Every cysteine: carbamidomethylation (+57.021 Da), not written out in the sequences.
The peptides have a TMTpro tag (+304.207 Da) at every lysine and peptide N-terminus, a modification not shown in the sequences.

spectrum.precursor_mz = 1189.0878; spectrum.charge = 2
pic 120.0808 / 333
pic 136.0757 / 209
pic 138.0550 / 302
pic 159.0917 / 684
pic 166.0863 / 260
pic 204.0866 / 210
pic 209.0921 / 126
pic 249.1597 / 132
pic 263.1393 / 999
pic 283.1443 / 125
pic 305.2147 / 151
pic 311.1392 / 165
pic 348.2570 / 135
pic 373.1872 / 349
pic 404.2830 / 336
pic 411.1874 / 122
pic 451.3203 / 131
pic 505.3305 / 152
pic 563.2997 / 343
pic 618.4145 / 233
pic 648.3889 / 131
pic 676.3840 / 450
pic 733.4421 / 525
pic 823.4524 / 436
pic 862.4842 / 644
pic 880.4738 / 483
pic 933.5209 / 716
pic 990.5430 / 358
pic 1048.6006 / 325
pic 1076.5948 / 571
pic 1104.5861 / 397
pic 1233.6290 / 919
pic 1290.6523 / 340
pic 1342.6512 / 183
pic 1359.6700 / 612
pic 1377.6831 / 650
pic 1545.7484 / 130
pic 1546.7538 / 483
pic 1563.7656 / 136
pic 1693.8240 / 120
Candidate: VTLDEAGNEGSWFYIQPF
Reliability: 99%
Calculated mass: 2376.1599 Da
Matched intensity: 71%
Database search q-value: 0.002
Protein match: Inositol 1,4,5-trisphosphate-gated calcium channel ITPR1 (Itpr1, P29994)
Location: 149-166
Termini: one end was not made by the enzyme
Order taken from the database: F13-Q16
Peaks accounted for:
y2	263.1393
b9	1233.6290
b6	933.5209
immonium W	159.0917
b11	1377.6831
b5	862.4842
b11-18	1359.6700
a8	1076.5948
b4	733.4421
b8	1104.5861
b7	990.5430
y3-18	373.1872
b10	1290.6523
b1	404.2830
immonium F	120.0808
y1	166.0863
b3	618.4145
immonium Y	136.0757
internal-FY	311.1392
b2	505.3305
tag ion	305.2147
b12	1563.7656
b12-18	1545.7484
internal-FY-28	283.1443

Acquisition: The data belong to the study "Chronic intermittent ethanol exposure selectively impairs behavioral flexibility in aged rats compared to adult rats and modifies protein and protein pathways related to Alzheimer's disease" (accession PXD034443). Sample organism: Rattus norvegicus. Recorded for this sample: material: hippocampus; time: young adult (8 weeks old at start); tmt mix: ethanol gavage and water gavage rats; fraction: 1. The digest was prepared with trypsin. The instrument was Q Exactive HF.